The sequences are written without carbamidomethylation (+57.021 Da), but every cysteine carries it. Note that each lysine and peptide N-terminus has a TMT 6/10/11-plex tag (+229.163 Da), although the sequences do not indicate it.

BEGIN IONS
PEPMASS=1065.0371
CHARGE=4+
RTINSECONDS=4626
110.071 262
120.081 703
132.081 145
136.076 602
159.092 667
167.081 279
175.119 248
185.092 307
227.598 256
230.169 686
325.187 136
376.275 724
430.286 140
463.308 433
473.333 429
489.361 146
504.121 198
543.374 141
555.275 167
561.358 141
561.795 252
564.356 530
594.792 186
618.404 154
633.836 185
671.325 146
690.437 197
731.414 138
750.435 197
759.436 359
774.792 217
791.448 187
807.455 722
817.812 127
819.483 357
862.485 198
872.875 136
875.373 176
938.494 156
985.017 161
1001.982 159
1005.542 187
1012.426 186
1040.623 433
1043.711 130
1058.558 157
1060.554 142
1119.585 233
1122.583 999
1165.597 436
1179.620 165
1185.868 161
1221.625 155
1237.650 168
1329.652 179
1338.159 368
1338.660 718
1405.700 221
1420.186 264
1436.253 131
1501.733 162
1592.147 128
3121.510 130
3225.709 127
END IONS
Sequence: VTLFEGENFQGCKFELSDDYPSLPSMGWTSK
Conf.: 0.99
Chemical formula: C184[13C]12H293N40[15N]3O58S2
Precursor error: +3.2 ppm
Backbone bonds with an ion: 17 of 30
Protein match: Beta-crystallin A2 (Cryba2, Q9JJV1)
Location: 108-138
Organism: Mus musculus
Observed mass: 4256.119 Da
Residues whose order the peaks leave open: V1-T2, G6-E7, F9-K13, E15-L16, S17-D19, Y20-L23, P24-S25
What each peak is: y1+ 376.275 | y2+ 463.308 | y3+ 564.356 | y4+ 750.435 | y5+ 807.455 | y6+ 938.494 | y8+ 1122.583 | y8++ 561.795 | b2+ 430.286 | b3+ 543.374 | b4+ 690.437 | b5+ 819.483 | b7+ 1005.542 | b8+ 1119.585 | b13++ 985.017 | b14++ 1058.558 | b16++ 1179.620 | b19++ 1338.159 | y23-NH3+ 3121.510 | b19-NH3++ 1329.652 | int(PS-H2O) 167.081 | int(PS) 185.092 | F immonium 120.081 | Y immonium 136.076 | W immonium 159.092 | tag ion 230.169 | b19++ 13C 1338.660

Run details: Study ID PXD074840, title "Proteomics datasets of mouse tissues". The specimen is from Mus musculus. Recorded for this sample: strain: C57BL/6N; sex: male and female mixed in TMT set. Digestion protease: trypsin. Precursors were fragmented using HCD; instrument: Orbitrap Exploris 240.